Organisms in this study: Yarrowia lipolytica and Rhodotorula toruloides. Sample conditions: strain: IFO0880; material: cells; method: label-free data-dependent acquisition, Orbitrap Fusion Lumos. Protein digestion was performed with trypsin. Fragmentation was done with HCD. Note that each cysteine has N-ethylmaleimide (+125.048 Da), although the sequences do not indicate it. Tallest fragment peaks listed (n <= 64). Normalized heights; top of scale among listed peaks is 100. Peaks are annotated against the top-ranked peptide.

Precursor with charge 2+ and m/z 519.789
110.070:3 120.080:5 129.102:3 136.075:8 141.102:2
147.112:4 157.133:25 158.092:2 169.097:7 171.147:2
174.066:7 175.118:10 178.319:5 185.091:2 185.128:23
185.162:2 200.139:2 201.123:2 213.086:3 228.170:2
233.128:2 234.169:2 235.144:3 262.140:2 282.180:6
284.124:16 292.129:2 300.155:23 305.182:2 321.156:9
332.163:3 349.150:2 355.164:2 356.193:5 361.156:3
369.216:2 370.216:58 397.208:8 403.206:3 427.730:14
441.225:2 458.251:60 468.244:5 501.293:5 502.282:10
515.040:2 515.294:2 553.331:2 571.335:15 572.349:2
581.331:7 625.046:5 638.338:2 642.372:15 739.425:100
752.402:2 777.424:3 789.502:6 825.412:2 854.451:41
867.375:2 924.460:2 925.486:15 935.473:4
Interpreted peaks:
* 175.118 = y1 +R
* 458.251 = y3 +PW
* 571.335 = y4 +I
* 642.372 = y5 +A
* 739.425 = y6 +P
* 370.216 = y6++
* 854.451 = y7 +D
* 427.730 = y7++
* 925.486 = y8 +A
* 185.128 = b2 +LA
* 300.155 = b3 +D
* 397.208 = b4 +P
* 468.244 = b5 +A
* 581.331 = b6 +I
* 158.092 = y1-NH3
* 441.225 = y3-NH3
* 157.133 = a2
* 369.216 = a4
* 553.331 = a6
* 141.102 = PA-CO internal
* 169.097 = PA internal
* 185.091 = DP-CO internal
* 213.086 = DP internal
* 282.180 = PAI internal
* 284.124 = ADP internal
Proposed peptide: LADPAIPWR
Estimated confidence: near certain, 99%
Mods: none; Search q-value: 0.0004; Observed mass: 1037.563 Da; Stretches of unproven order: P7-W8